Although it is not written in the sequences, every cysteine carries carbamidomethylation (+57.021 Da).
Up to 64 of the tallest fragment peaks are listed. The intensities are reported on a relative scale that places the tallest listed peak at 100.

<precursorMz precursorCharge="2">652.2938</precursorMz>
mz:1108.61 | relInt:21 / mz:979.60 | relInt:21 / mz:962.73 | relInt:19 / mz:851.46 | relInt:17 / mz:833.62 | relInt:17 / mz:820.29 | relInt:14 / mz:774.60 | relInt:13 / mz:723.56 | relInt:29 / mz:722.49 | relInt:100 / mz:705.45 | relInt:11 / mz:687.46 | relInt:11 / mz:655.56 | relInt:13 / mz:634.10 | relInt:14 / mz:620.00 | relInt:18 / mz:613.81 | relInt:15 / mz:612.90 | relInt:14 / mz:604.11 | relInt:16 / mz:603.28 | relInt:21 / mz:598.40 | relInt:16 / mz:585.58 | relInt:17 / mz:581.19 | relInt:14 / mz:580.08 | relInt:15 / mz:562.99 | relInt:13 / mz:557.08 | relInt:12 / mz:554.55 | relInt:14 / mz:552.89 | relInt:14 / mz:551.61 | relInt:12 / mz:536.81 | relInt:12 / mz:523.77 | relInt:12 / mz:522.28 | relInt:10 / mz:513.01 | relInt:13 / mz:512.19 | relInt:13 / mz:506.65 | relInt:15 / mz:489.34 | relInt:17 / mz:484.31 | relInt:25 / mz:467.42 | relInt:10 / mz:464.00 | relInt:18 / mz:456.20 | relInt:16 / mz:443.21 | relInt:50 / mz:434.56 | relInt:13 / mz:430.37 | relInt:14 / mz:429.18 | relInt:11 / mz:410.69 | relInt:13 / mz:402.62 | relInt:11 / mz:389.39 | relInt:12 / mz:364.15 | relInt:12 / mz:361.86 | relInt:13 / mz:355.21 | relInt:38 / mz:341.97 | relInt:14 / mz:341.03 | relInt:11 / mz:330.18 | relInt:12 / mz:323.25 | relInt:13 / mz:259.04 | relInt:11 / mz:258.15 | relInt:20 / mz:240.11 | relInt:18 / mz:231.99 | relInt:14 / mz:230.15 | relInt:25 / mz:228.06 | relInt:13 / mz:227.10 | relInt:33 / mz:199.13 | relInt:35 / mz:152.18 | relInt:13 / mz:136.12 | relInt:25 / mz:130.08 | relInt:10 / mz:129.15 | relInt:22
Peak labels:
231.99,y2
443.21,y4
820.29,y7
410.69,y7++
227.10,b2
355.21,b3
484.31,b4
512.19,y5-H3PO4
722.49,y7-H3PO4
851.46,y8-H3PO4
979.60,y9-H3PO4
1108.61,y10-H3PO4
199.13,a2
456.20,a4
723.56,y7-H3PO4 13C
Proposed sequence: PEQEPLS(+79.97)PNGR - 99%
Chemical formula: C51H83N16O22P
Precursor error: +9.6 ppm
Share of listed intensity explained: 38%
Cleavages seen: 5 of 10
Species: Saccharomyces cerevisiae
Observed mass: 1302.573 Da

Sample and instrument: This sample is of Saccharomyces cerevisiae origin. Cleavage enzyme: trypsin. Instrument | Orbitrap Fusion Lumos. Fragment tolerance: 0.5 m/z.